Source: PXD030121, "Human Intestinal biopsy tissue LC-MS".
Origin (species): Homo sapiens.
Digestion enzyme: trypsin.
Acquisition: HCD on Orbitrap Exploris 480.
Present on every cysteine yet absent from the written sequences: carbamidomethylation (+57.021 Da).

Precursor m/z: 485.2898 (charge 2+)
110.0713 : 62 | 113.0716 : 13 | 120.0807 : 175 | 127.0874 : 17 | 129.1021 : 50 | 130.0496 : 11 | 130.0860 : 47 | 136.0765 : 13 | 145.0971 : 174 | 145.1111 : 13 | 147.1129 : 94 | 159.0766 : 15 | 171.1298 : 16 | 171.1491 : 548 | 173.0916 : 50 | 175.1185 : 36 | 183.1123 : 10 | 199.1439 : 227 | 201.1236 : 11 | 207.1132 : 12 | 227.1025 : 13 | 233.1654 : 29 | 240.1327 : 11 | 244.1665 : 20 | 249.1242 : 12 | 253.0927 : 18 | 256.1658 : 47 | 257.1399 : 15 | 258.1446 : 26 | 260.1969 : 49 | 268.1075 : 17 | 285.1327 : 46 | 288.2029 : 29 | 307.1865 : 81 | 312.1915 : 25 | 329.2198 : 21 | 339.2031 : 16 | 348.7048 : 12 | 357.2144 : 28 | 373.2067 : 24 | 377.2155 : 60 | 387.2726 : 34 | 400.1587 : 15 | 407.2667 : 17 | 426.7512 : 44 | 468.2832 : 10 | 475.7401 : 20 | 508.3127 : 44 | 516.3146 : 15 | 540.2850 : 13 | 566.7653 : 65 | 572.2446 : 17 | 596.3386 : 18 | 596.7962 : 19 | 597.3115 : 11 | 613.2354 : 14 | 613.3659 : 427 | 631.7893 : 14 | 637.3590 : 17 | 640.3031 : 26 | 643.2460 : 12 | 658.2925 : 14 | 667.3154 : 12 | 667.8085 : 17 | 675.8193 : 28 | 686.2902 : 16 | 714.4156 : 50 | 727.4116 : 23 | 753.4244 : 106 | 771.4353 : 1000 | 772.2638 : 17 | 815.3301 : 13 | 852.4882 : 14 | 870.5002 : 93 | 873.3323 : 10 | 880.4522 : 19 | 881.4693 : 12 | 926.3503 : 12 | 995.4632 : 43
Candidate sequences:
- VVGTPEVLR (confidence 99%)
Mods: none; Formula: C43H76N12O13; Source protein: EH domain-containing protein 2 (EHD2, Q9NZN4); Position in protein: 243-251; Observed mass: 968.565 Da; Order not shown by the fragments: none
Fragment ions: 771.4353: y7, 171.1491: a2, 613.3659: y5, 199.1439: b2, 753.4244: y7-H2O, 870.5002: y8, 307.1865: y5²⁺, 377.2155: y7-H2O²⁺, 714.4156: y6, 256.1658: b3, 426.7512: y8-H2O²⁺, 175.1185: y1, 387.2726: y3, 288.2029: y2, 357.2144: b4, 258.1446: VGT internal, 329.2198: a4, 596.3386: y5-NH3, 339.2031: b4-H2O, 516.3146: y4, 159.0766: GT internal, 852.4882: y8-H2O, 227.1025: PE internal, 348.7048: y6-H2O²⁺, 240.1327: VGT-H2O internal